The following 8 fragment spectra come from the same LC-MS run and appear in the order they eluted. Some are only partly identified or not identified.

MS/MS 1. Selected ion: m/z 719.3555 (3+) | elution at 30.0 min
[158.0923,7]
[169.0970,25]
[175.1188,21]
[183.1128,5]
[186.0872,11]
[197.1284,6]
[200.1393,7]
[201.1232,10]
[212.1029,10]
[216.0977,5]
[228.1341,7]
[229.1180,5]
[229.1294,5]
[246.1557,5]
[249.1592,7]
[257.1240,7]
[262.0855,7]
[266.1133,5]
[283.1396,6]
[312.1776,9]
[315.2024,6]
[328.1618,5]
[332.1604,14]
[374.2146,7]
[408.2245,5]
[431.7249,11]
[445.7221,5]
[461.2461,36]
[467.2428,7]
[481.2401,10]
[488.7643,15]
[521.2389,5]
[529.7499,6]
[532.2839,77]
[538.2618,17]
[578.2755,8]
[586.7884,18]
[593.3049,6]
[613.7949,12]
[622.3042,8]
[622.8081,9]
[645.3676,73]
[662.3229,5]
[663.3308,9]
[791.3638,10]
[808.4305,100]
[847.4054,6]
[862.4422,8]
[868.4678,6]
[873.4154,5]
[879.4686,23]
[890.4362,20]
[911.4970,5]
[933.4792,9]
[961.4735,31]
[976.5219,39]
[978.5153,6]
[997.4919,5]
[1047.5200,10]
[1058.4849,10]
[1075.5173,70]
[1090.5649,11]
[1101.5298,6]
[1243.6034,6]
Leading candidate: unassigned
Precursor neutral mass: 2155.045 Da

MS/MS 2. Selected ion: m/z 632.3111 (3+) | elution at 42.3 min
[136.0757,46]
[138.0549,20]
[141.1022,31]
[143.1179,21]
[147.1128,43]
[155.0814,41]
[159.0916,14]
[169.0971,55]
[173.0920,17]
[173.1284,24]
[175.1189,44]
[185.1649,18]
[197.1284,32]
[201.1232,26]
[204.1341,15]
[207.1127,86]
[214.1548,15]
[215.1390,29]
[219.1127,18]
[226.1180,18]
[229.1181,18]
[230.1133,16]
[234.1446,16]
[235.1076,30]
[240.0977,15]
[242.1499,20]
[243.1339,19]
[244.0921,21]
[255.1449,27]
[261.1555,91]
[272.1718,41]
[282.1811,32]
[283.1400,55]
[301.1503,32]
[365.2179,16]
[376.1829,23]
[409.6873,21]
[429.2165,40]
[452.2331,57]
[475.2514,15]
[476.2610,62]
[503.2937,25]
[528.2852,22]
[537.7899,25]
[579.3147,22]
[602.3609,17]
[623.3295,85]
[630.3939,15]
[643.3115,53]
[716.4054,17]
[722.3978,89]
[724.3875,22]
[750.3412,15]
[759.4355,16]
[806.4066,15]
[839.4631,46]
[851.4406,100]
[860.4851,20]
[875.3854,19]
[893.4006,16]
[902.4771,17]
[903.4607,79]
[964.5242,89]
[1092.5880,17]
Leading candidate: no reliable match
Precursor neutral mass: 1893.911 Da

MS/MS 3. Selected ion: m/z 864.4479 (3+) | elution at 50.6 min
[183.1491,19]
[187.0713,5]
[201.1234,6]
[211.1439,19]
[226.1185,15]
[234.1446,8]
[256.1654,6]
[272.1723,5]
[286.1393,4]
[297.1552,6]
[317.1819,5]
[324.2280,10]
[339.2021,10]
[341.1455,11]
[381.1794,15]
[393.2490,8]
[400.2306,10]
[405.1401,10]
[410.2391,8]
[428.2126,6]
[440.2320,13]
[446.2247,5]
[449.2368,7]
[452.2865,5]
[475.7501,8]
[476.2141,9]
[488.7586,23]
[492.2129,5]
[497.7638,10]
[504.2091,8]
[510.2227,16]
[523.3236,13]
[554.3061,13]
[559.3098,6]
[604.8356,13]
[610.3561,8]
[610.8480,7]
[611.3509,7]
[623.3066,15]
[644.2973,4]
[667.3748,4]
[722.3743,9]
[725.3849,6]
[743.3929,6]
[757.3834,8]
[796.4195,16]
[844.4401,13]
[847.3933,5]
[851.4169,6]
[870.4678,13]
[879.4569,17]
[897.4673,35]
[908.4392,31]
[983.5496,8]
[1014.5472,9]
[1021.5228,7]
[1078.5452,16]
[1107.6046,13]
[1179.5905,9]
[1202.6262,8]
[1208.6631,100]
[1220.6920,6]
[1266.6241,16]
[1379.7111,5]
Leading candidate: no reliable match
Precursor neutral mass: 2590.322 Da

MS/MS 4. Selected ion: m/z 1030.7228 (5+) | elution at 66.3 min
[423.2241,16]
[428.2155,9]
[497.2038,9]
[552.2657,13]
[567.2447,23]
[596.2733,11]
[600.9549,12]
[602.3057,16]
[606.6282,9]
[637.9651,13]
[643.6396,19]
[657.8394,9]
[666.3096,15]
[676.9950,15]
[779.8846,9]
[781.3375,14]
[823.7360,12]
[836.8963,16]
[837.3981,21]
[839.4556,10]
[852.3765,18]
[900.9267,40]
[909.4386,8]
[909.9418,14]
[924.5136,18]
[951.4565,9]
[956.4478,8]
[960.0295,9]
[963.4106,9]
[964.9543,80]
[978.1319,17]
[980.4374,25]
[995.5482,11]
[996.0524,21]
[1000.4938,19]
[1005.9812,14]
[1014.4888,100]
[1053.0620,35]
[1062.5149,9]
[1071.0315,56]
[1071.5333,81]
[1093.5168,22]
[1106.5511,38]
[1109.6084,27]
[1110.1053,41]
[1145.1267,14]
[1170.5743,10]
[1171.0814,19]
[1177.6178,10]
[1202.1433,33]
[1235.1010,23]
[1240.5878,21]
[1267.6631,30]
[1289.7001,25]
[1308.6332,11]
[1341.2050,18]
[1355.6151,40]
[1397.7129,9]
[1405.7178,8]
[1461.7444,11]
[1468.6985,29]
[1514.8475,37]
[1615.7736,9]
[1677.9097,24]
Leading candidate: not identified
Precursor neutral mass: 5148.578 Da

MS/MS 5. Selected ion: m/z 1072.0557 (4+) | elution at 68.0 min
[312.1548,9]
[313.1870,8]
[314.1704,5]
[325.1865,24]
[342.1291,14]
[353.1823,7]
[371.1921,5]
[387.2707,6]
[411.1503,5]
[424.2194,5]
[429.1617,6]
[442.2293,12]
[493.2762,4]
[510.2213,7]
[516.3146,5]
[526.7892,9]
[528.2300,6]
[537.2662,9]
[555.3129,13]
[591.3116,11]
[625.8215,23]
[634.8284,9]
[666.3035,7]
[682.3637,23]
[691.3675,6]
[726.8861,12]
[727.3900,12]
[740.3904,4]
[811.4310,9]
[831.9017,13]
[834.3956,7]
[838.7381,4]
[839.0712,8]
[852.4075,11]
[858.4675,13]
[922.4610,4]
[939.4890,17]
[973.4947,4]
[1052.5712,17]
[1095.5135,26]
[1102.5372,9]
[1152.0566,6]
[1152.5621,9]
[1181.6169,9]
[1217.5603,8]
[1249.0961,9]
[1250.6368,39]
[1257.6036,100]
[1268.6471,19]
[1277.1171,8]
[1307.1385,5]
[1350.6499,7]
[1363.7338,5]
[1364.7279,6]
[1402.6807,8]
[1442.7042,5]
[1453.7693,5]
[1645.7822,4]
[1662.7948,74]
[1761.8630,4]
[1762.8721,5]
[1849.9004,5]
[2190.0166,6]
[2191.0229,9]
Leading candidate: no reliable match
Precursor neutral mass: 4284.194 Da

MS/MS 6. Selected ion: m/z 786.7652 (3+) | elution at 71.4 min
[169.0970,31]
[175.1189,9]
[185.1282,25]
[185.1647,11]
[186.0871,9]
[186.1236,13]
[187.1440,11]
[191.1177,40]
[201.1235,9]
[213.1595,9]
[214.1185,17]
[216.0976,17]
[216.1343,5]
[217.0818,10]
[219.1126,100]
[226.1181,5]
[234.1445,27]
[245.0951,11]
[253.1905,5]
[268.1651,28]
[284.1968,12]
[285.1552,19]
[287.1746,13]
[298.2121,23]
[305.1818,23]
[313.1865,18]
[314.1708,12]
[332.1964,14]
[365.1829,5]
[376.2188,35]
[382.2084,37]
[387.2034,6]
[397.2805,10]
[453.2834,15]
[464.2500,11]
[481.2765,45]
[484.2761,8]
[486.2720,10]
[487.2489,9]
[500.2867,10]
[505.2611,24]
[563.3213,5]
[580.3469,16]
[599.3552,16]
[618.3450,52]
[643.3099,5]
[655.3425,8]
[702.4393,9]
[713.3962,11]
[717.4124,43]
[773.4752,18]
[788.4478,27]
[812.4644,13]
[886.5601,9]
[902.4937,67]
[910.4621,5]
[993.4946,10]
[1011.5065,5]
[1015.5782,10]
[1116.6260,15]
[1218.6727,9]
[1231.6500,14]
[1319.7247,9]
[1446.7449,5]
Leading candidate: no reliable match
Precursor neutral mass: 2357.274 Da

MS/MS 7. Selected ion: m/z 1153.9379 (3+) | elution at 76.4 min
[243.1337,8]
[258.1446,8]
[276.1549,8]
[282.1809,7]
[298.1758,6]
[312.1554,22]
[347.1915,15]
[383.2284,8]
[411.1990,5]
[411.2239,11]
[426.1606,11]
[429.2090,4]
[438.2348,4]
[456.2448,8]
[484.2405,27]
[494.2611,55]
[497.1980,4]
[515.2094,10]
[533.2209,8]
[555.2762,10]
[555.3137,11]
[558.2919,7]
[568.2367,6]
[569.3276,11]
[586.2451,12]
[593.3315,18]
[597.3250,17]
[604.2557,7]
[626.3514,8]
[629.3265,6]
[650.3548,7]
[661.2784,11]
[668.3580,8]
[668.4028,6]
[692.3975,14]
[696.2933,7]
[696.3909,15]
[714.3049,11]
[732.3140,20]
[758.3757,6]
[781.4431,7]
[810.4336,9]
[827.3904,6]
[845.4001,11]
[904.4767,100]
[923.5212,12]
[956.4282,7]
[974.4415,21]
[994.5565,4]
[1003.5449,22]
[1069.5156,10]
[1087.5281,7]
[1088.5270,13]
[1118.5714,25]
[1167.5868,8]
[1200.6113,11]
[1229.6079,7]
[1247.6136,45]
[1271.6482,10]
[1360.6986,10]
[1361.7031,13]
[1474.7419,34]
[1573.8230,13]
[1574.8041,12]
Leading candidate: no reliable match
Precursor neutral mass: 3458.792 Da

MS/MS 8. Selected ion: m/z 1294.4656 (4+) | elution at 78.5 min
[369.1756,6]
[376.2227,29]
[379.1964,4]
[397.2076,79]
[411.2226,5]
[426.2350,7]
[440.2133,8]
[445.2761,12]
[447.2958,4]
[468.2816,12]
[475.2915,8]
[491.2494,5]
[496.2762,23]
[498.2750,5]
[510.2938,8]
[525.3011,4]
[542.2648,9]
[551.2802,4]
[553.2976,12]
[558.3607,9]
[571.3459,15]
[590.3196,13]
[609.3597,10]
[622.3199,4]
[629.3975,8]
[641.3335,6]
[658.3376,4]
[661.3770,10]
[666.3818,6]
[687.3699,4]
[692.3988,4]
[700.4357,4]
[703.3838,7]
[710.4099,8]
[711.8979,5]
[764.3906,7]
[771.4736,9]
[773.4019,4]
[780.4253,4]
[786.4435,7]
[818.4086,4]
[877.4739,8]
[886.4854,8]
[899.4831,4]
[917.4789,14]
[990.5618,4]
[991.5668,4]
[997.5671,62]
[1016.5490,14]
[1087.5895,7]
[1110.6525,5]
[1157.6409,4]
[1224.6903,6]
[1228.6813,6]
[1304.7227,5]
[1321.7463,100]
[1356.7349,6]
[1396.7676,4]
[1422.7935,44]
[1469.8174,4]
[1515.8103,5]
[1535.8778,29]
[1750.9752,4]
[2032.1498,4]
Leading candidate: unknown
Precursor neutral mass: 5173.833 Da

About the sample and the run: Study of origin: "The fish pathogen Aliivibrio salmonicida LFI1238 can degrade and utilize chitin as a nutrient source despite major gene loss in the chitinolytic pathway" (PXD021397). The origin of the sample is Aliivibrio salmonicida LFI1238. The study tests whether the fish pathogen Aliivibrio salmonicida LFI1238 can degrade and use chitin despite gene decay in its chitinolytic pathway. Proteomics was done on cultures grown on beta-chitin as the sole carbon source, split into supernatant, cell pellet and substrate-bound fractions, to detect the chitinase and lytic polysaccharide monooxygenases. Sample conditions: strain: LFI1238; medium: minimal medium with 1% beta-chitin as sole carbon source; time: mid-exponential phase. The peptides come from proteins digested with trypsin. MS2 spectra: HCD, acquired on Q Exactive.